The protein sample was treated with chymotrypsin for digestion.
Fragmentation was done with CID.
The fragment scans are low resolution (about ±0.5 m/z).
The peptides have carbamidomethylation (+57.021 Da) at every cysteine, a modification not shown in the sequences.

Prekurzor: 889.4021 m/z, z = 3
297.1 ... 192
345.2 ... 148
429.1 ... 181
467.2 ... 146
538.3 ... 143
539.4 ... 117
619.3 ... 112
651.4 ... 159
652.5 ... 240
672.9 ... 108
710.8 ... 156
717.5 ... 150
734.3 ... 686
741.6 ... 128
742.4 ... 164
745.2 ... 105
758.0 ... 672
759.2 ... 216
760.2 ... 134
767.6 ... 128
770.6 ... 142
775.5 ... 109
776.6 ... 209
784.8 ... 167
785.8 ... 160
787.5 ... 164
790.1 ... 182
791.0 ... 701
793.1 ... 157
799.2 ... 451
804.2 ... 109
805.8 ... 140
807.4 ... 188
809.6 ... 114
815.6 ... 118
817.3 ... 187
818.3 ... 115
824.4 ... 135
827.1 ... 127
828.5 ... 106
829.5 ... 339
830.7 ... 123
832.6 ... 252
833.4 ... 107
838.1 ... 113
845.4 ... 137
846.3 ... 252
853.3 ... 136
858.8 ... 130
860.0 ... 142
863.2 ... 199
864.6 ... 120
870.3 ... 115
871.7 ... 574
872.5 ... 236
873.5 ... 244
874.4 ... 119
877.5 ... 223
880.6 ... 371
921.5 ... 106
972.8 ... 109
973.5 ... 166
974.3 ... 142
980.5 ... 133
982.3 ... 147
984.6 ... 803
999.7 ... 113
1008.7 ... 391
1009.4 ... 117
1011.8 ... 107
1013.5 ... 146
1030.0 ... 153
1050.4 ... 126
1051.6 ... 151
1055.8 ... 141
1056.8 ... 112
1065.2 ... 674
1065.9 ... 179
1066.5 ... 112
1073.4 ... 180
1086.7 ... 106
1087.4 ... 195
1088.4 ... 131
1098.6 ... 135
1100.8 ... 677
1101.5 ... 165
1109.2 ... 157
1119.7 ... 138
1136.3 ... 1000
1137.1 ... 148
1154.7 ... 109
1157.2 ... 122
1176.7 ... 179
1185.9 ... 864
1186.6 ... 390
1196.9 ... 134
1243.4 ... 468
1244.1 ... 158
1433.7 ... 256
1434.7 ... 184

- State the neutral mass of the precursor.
  By the relation M = (m/z − 1.00728) × 3, M is 2665.184 Da.

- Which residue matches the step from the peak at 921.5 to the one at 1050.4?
  A gap of 128.9 fits glutamate (E), residue mass 129.0.

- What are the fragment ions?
  297.1: y2 +DY | 467.2: y4 +AV | 538.3: y5 +A | 651.4: y6 +L | 921.5: y9 +QAA | 1050.4: y10 +E | 1073.4: b10 | 652.5: b12(2+) +DD | 873.5: b16(2+) | 1008.7: b19(2+) +QAA | 1065.2: b20(2+) +L | 1100.8: b21(2+) +A | 1136.3: b22(2+) +A | 1185.9: b23(2+) +V | 1243.4: b24(2+) +D | 824.4: b8-H2O

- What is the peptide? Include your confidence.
  PVAGYKEPACDDPDTEQAALAAVDY
Est. probability: 99%
Alternative assignments: none found

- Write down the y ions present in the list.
  y2, y4, y5, y6, y9 and y10.

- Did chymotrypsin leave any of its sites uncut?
  No cut occurred after Y5 and L20, so the count is 2.

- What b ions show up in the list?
  b10, b12, b16, b19, b20, b21, b22, b23 and b24.